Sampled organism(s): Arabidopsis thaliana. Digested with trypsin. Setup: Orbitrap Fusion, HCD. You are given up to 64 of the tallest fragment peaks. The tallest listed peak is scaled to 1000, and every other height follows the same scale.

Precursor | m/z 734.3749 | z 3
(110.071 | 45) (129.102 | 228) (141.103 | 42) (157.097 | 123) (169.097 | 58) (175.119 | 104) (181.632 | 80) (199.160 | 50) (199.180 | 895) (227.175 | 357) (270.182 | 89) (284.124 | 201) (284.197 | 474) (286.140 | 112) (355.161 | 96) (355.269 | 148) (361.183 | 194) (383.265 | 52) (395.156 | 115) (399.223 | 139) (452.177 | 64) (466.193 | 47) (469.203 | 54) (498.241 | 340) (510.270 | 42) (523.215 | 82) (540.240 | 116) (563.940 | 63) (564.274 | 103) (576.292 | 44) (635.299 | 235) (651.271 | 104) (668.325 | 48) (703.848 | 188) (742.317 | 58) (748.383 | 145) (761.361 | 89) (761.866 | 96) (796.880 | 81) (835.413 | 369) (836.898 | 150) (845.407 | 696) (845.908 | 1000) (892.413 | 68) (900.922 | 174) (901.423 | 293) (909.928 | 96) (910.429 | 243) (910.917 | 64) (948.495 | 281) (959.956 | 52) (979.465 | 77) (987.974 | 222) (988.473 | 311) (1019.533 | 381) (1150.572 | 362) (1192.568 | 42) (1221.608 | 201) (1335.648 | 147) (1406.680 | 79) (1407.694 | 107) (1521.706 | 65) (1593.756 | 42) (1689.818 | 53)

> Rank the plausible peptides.
IIGVEPADANAMALSLHHGER
ID confidence: firm, 99%

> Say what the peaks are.
110.071 imm H, 129.102 int(GV-CO), 141.103 int(PA-CO), 157.097 int(GV), 169.097 int(PA), 175.119 y1, 199.180 a2, 227.175 b2, 270.182 int(IGV), 284.124 int(PAD), 284.197 b3, 286.140 int(GVE), 355.161 int(PADA), 355.269 a4, 361.183 y3, 383.265 b4, 399.223 int(IGVE), 469.203 int(PADAN), 498.241 y4, 510.270 y9(2+), 540.240 int(PADANA), 635.299 y5, 668.325 y12(2+), 703.848 y13(2+), 748.383 y6, 761.361 y14(2+), 761.866 y14(2+)+i, 796.880 y15(2+), 835.413 y7, 836.898 y16-NH3(2+), 845.407 y16(2+), 845.908 y16(2+)+i, 900.922 y17-H2O(2+), 901.423 y17-NH3(2+), 909.928 y17(2+), 948.495 y8, 979.465 y19-NH3(2+), 987.974 y19(2+), 988.473 y19(2+)+i, 1019.533 y9, 1150.572 y10, 1221.608 y11, 1335.648 y12, 1406.680 y13, 1407.694 y13+i, 1521.706 y14, 1689.818 y16

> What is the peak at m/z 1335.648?
m/z 1335.648: y12, the last 12 residues (NAMALSLHHGER), charge 1+.

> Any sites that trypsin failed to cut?
Zero.

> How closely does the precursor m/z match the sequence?
Compared with the calculated m/z (734.3759), the error amounts to -1.4 ppm.

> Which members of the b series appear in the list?
b2, b3 and b4.